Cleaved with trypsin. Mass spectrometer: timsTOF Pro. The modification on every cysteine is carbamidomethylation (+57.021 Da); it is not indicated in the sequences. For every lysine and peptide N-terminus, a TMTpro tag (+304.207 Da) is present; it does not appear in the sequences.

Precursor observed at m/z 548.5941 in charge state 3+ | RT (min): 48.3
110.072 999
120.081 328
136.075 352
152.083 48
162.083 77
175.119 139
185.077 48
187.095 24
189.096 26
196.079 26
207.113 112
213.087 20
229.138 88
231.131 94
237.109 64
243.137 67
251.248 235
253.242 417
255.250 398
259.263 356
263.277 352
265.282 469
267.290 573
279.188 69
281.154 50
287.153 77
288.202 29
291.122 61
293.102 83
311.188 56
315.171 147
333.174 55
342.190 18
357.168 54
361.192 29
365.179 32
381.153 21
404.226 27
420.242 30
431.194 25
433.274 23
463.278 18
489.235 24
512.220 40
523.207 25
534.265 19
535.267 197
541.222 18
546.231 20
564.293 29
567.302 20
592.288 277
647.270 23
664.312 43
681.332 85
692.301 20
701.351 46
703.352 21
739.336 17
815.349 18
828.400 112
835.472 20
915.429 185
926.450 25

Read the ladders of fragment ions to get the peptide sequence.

Precursor (3+) at m/z 548.5941: neutral mass 1642.760 Da.

y ions: C-terminus first, starting mass water plus a proton (19.018):
y1 175.119: +156.101 = R
y3 404.226: +229.107 = a gap that could be Q + T
y5 681.332: +277.106 = a gap that could be N + Y
y6 828.400: +147.068 = F
y7 915.429: +87.029 = S
Gap from the last y ion to MH+: 728.34 = residues left unassigned

b ladder (N-terminus first), start = proton (1.007):
b1 420.242: +419.235 = D with the terminal +304.21
b2 535.267: +115.025 = D
b3 592.288: +57.021 = G

Between the cleavages of b 592.288 and y 915.429, by the precursor mass: 137.06 = H

Together the steps give DDGHSF[gap 277.106][gap 229.107]R, with each open stretch written as its mass.

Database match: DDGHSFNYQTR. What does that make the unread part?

NY weighs 277.106, for the gap of 277.106.
QT weighs 229.106, for the gap of 229.107.
Its calculated mass is 1642.766 Da, and the precursor gives 1642.760.

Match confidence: very high, 99%
Fragment annotation:
175.119 → y_1
404.226 → y_3
681.332 → y_5
828.400 → y_6
915.429 → y_7
420.242 → b_1
535.267 → b_2
592.288 → b_3
365.179 → b_4++
664.312 → y_5-NH3
564.293 → a_3
110.072 → H immonium
120.081 → F immonium
136.075 → Y immonium